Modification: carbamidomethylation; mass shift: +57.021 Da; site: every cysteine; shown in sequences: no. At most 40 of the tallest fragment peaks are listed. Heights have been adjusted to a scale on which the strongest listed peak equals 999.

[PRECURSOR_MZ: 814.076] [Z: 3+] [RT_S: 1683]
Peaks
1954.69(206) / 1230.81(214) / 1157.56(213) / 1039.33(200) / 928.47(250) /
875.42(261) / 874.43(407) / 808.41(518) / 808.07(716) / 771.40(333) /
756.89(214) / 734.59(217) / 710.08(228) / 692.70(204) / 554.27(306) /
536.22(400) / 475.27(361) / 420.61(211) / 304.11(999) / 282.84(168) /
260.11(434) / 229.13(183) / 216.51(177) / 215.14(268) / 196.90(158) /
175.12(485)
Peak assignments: prec-H2O³⁺ at 808.07, prec-NH3³⁺ at 808.41, y1 at 175.12, y9 at 874.43, y5 at 475.27, a2 at 215.14, b8 at 928.47, y15²⁺ at 756.89, y12 at 1157.56, y2-NH3 at 229.13
Rank 1: ELTGERLEQARGPEAQAESAAAR
Reliability: 0.60
Also possible: something unlisted, 0.40
Neutral mass: 2439.206 Da

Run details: Origin (species): Bos taurus. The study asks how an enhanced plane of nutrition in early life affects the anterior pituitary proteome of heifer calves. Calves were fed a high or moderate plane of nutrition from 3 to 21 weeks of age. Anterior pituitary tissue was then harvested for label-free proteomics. The sample: material: anterior pituitary; treatment: high plane of nutrition; time: 21 weeks of age. The digesting enzyme was trypsin. Acquisition details: instrument Q Exactive HF, fragmentation HCD.